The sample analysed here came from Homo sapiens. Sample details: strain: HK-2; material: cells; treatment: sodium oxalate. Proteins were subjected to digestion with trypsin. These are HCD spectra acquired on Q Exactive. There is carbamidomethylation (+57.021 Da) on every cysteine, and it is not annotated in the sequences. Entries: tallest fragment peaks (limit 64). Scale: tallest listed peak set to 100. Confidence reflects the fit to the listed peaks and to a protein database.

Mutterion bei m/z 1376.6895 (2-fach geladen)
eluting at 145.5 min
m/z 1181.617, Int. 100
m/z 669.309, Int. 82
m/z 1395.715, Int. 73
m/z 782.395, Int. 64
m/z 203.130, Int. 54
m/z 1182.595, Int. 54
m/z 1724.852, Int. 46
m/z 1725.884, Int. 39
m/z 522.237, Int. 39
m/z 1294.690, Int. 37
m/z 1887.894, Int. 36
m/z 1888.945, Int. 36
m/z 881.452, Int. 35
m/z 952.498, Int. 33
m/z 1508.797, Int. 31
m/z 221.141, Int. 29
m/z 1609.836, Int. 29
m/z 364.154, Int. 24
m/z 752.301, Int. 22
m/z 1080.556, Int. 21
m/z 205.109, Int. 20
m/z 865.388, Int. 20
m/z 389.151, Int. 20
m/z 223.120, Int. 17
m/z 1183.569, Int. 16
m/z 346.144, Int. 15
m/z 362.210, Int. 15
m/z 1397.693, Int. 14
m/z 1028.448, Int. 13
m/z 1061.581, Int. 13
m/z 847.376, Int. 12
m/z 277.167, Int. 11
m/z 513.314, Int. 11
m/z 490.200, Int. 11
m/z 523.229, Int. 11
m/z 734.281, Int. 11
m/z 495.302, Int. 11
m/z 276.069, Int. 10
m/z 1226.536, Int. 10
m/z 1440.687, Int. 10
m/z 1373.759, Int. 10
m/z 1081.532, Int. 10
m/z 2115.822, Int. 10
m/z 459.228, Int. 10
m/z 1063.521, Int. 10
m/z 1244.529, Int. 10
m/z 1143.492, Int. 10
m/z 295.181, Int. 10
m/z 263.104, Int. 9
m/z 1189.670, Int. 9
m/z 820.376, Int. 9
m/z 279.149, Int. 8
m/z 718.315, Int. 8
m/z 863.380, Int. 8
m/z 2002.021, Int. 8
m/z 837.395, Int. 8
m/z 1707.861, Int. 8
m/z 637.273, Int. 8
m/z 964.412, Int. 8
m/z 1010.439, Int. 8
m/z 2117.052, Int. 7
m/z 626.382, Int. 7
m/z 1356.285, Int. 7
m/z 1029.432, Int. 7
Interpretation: FDTLCDLYDTLTITQAVIFCNTK (99%)
Modified residues: only the fixed ones
Share of listed intensity explained: 59%
Cleavages seen: 18 of 22
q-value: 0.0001
Protein match: Eukaryotic initiation factor 4A-III (EIF4A3, P38919)
Location: 265-287
Species: Homo sapiens
Precursor neutral mass: 2751.364 Da
Order not shown by the fragments: F1-D2, L4-C5, N21-K23
Peak annotations:
263.104  b2
276.069  int. CD
346.144  b3-H2O
362.210  y3
364.154  b3
389.151  int. LCD
459.228  b4-H2O
490.200  int. DTLC
522.237  y4
637.273  b5
669.309  y5
734.281  b6-H2O
752.301  b6
782.395  y6
847.376  b7-H2O
865.388  b7
881.452  y7
952.498  y8
1010.439  b8-H2O
1028.448  b8
1063.521  y9-NH3
1080.556  y9
1143.492  b9
1181.617  y10
1226.536  b10-H2O
1244.529  b10
1294.690  y11
1395.715  y12
1508.797  y13
1609.836  y14
1707.861  y15-NH3